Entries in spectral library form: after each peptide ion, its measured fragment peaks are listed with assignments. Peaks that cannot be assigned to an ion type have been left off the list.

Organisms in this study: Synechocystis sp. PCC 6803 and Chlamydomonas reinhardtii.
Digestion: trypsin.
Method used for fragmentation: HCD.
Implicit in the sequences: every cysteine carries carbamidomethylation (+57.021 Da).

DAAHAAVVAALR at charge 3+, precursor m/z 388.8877
* 636.3074:3745 <b7>
* 537.2402:5474 <b6>
* 529.3449:1509 <y5>
* 466.2051:2544 <b5>
* 430.2772:10000 <y4>
* 395.1680:1753 <b4>
* 359.2397:2944 <y3>
* 175.1187:3516 <y1>
Assignment confidence: 99%